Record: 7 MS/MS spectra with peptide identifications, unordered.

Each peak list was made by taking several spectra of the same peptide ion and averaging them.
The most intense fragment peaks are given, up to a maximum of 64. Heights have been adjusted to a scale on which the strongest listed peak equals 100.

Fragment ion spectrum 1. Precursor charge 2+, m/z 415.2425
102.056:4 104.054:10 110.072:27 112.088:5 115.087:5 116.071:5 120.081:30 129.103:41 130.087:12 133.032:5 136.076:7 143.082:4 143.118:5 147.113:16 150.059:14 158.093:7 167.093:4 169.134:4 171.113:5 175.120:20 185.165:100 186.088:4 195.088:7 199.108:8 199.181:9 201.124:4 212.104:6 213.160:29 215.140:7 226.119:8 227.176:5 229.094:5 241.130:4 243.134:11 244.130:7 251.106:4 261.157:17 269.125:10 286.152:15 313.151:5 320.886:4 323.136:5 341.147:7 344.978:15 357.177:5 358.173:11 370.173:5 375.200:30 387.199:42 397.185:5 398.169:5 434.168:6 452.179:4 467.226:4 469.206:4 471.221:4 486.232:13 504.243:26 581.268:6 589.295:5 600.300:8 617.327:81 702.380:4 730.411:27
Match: VLLENNK - high
Modifications: none
Molecular formula: C36H64N10O12
Monoisotopic mass: 828.4705 Da
Peaks accounted for:
a2 185.165
y5 617.327
y1-H2O 129.103
y3 375.200
b2 213.160
y6 730.411
y4 504.243
y2 261.157
y1 147.113
y4-H2O 486.232
y1-NH3 130.087
LE internal 243.134
y3-NH3 358.173
LL-CO internal 199.181
y5-NH3 600.300
y2-NH3 244.130
LE-CO internal 215.140
LEN internal 357.177
NN internal 229.094
LL internal 227.176
LENN internal 471.221
immonium E 102.056

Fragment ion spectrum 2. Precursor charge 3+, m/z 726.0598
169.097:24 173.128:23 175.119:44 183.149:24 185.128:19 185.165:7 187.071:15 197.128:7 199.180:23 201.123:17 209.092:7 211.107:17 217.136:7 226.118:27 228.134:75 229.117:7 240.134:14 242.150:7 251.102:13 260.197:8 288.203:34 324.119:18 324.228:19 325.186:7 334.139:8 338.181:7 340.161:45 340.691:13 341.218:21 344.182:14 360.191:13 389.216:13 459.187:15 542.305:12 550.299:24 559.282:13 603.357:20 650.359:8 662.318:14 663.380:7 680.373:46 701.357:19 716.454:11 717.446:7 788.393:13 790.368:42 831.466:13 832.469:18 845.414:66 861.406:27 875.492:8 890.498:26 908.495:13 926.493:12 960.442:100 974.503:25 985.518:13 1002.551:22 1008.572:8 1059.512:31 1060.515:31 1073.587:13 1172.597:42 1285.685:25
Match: VQIPQN(+0.98)PLILVDGSSYLYR - high
Modifications: deamidation on N6
Molecular formula: C100H158N24O30
Monoisotopic mass: 2175.1576 Da
Peaks accounted for:
y8 960.442
b2 228.134
y7 845.414
y1 175.119
y10 1172.597
y9 isotope 1060.515
y9 1059.512
y11 1285.685
b3 341.218
PLI internal 324.228
y5 701.357
b2-NH3 211.107
y6 788.393
y17^3+ 650.359
y2 338.181

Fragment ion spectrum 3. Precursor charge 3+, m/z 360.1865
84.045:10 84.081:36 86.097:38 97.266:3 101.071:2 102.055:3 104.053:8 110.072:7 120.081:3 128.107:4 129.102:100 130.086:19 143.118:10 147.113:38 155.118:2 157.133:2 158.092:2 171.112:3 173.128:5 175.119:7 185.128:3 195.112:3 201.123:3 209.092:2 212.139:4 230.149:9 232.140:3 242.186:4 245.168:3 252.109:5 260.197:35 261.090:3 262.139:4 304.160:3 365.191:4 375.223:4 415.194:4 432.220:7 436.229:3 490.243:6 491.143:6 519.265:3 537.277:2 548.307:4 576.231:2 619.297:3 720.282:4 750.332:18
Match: VTKMEDDIK - high
Modifications: none
Molecular formula: C45H79N11O17S
Monoisotopic mass: 1077.5376 Da
Peaks accounted for:
y1-H2O 129.102
y1 147.113
immonium L/I 86.097
immonium K-NH3 84.081
y2 260.197
y1-NH3 130.086
y6 750.332
immonium E-H2O 84.045
immonium M 104.053
MEDD internal 491.143
a2 173.128
y2-H2O 242.186
y3 375.223
y5 619.297
immonium E 102.055
b2 201.123

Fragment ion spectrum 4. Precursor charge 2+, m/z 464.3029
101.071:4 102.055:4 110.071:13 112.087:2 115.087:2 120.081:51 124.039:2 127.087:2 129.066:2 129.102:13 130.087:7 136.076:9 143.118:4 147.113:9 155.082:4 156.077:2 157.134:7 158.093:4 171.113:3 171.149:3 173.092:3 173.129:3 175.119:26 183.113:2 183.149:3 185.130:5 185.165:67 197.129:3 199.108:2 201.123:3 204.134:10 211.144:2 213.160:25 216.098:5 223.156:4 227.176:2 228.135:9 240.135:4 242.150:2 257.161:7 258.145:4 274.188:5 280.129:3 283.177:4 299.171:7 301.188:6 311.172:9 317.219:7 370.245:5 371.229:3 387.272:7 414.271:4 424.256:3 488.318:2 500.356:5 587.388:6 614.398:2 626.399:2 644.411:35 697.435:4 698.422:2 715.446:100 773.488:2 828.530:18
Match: VLAGSIIVR - high
Modifications: none
Molecular formula: C42H78N12O11
Monoisotopic mass: 926.5913 Da
Peaks accounted for:
y7 715.446
a2 185.165
y6 644.411
y1 175.119
b2 213.160
y8 828.530
LA-CO internal 157.134
y3 387.272
y2-NH3 257.161
y5 587.388
y3-NH3 370.245
y4 500.356
AGS internal 216.098
LA internal 185.130
y2 274.188
y1-NH3 158.093
GSI internal 258.145
y7-H2O 697.435
GSI-H2O internal 240.135
AG-CO internal 101.071
SI-CO internal 173.129
GSII internal 371.229
SI internal 201.123
y7-NH3 698.422
LAG internal 242.150
immonium R-NH3 112.087
SI-H2O internal 183.113
II internal 227.176
AG internal 129.066
y6-H2O 626.399

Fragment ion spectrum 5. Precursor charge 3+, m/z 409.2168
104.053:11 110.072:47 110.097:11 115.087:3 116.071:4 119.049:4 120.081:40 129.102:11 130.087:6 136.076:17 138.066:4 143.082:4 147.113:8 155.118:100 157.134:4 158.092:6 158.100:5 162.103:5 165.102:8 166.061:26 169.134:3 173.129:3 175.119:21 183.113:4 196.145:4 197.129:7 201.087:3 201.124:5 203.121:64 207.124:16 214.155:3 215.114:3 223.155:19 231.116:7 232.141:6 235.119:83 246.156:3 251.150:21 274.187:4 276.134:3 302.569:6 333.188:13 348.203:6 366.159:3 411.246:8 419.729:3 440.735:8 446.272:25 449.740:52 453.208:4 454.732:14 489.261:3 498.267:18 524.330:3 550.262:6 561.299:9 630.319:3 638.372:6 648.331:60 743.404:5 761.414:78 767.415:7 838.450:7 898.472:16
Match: VMPHLSDLTGR - high
Modifications: none
Molecular formula: C52H88N16O16S
Monoisotopic mass: 1224.6285 Da
Peaks accounted for:
PH internal 235.119
y7 761.414
a2 203.121
y6 648.331
y8^2+ 449.740
immonium H 110.072
y4 446.272
y1 175.119
HL internal 251.150
HL-CO internal 223.155
y9^2+ 498.267
y8 898.472
PH-CO internal 207.124
y3 333.188
immonium M 104.053
y5 561.299
y8-H2O^2+ 440.735
b2 231.116
y1-NH3 158.092
PHLSD internal 550.262
y2 232.141
PHL internal 348.203
y7-H2O 743.404
LS internal 201.124
HLSD internal 453.208
LS-H2O internal 183.113
y6-H2O 630.319
y2-NH3 215.114
MPH internal 366.159
y9-H2O^2+ 489.261
LS-CO internal 173.129

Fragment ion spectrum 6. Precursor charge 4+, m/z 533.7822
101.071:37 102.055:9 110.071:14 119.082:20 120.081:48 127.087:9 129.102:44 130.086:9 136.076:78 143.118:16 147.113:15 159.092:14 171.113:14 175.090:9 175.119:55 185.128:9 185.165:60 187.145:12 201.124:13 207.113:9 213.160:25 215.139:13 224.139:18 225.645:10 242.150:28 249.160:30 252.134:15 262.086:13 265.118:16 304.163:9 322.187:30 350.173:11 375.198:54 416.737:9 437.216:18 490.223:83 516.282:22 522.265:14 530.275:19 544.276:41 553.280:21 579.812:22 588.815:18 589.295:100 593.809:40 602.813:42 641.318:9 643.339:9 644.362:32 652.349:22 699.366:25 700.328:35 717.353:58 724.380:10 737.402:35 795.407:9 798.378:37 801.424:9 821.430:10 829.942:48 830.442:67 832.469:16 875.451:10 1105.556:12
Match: VLTC(+57.02)GQWGERIPGLDFKR - high
Modifications: carbamidomethylation on C4
Molecular formula: C95H150N28O26S
Monoisotopic mass: 2131.0997 Da
Peaks accounted for:
y14^2+ isotope 830.442
a2 185.165
y1 175.119
y14^2+ 829.942
immonium F 120.081
immonium Q 101.071
y12^2+ 737.402
y11^2+ 644.362
b2 213.160
y7 832.469
immonium W 159.092
y14-NH3^2+ 821.430
y3^2+ 225.645
y13^2+ 801.424
y7^2+ 416.737
immonium E 102.055

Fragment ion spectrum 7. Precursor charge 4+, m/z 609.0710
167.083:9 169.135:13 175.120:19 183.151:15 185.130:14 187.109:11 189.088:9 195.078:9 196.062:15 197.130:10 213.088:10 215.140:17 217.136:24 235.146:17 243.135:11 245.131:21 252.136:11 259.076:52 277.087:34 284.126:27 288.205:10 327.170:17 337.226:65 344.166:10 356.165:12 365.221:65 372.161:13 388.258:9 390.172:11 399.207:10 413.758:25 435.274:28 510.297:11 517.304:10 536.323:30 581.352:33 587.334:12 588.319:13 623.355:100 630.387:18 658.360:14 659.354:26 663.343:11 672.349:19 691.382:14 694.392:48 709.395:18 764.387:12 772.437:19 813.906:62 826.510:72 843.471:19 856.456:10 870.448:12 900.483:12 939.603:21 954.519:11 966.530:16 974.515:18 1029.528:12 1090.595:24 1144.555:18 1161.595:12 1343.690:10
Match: VSTVRDIEEDKAPADLASTFLR - high
Modifications: none
Molecular formula: C105H173N29O37
Monoisotopic mass: 2432.2547 Da
Peaks accounted for:
y5 623.355
b15^2+ 813.906
y6 694.392
y4 536.323
y3 435.274
PAD internal 284.126
y10 1090.595
b12^2+ 672.349
y1 175.120
b10 1144.555
b6 658.360
b16^2+ 870.448
b8 900.483
b9 1029.528
b2 187.109
b12-H2O^2+ 663.343
y2 288.205
b12 1343.690

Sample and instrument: The sample comes from Escherichia coli. Fragmented by HCD.